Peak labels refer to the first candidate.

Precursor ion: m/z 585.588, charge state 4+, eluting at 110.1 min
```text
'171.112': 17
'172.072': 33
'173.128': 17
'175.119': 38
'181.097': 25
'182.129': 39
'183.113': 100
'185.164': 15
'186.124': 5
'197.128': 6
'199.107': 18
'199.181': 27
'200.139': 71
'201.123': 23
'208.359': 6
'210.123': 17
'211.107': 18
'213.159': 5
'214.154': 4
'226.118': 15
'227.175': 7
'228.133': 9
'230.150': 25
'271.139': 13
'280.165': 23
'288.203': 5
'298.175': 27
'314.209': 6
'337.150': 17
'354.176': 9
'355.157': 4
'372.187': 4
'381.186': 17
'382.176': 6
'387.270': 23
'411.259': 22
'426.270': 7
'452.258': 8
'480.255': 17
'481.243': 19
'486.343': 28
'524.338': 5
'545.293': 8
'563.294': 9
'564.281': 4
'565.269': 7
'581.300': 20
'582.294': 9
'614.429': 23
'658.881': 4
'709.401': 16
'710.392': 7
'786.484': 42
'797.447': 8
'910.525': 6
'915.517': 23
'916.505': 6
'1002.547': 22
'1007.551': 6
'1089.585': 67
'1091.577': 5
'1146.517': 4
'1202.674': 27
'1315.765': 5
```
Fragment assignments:
175.119  y1
288.203  y2
387.270  y3
486.343  y4
614.429  y5
786.484  y7
915.517  y8
1002.547  y9
1089.585  y10
545.293  y10(2+)
1202.674  y11
1315.765  y12
228.133  b2
210.123  b2-18
211.107  b2-17
381.186  b4-18
382.176  b4-17
480.255  b5-18
481.243  b5-17
581.300  b6-18
582.294  b6-17
709.401  b7-18
710.392  b7-17
1007.551  b10-17
200.139  a2
171.112  int. PT-28
172.072  int. GN
173.128  int. VT-28
181.097  int. PT-18
183.113  int. VT-18
185.164  int. VI-28
199.107  int. PT
199.181  int. II-28
201.123  int. VT
213.159  int. VI
227.175  int. II
230.150  int. TK
271.139  int. VGN
280.165  int. PTV-18
298.175  int. PTV
314.209  int. TVI
372.187  int. GNVT
411.259  int. PTVI
426.270  int. VTKP
524.338  int. PTVII
Peptide candidates:
1) QVGNVTKPTVIISSEGDKVVIR	99%
Modifications: none; Elemental formula: C102H179N29O33; Monoisotopic mass: 2338.3220 Da; Explained intensity: 85%; Cleavages seen: 12 of 21; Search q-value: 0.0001; Neutral mass: 2338.323 Da

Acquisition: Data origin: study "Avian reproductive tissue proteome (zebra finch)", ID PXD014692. Source species: Taeniopygia guttata. Recorded for this sample: run type: fraction series; extract: RIPA buffer protein extract, SDS-PAGE in-gel tryptic digest. Digest: trypsin. MS instrument: Q Exactive | fragmentation: HCD.